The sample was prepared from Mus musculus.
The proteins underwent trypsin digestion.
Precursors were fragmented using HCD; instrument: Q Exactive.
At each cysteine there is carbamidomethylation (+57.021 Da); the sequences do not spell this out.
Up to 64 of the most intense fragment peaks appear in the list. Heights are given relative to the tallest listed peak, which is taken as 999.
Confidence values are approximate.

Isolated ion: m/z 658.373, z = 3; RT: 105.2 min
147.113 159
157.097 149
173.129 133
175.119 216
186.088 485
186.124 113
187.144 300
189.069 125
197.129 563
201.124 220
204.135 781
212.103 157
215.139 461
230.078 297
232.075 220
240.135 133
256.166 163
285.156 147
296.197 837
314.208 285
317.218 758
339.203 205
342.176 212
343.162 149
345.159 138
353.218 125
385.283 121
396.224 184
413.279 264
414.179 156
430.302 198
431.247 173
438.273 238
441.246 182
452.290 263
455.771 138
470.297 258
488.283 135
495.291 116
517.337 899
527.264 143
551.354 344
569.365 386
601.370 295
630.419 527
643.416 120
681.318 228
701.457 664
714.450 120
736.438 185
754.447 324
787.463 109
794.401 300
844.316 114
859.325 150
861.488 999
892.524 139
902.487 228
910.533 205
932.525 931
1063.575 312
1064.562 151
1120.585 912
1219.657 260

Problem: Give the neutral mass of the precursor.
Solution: The value is 1972.097 Da, the product of (m/z − 1.00728) and 3.

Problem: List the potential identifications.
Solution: ITVVGVGQVGMACAISILGK [0.99]

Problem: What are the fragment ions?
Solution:
m/z 861.488: y8
m/z 932.525: y9
m/z 1120.585: y11
m/z 517.337: y5
m/z 296.197: b3-H2O
m/z 204.135: y2
m/z 317.218: y3
m/z 701.457: y7
m/z 197.129: b2-H2O
m/z 630.419: y6
m/z 186.088: internal GQ
m/z 215.139: b2
m/z 569.365: b6
m/z 551.354: b6-H2O
m/z 754.447: b8
m/z 1063.575: y10
m/z 187.144: a2
m/z 314.208: b3
m/z 413.279: b4
m/z 452.290: b5-H2O
m/z 1219.657: y12
m/z 470.297: b5
m/z 201.124: internal TV
m/z 232.075: internal AC
m/z 342.176: internal GVGQ
m/z 910.533: b10
m/z 430.302: y4
m/z 736.438: b8-H2O
m/z 431.247: y8 2+
m/z 256.166: internal VVG
m/z 147.113: y1
m/z 157.097: internal VG
m/z 285.156: internal VGQ
m/z 892.524: b10-H2O
m/z 345.159: internal CAI
m/z 173.129: internal TV-CO
m/z 189.069: internal GM
m/z 385.283: a4
m/z 186.124: y2-H2O

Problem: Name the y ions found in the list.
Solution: y1, y2, y3, y4, y5, y6, y7, y8, y9, y10, y11 and y12.

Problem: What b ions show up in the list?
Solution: b2, b3, b4, b5, b6, b8 and b10.

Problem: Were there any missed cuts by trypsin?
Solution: None were missed.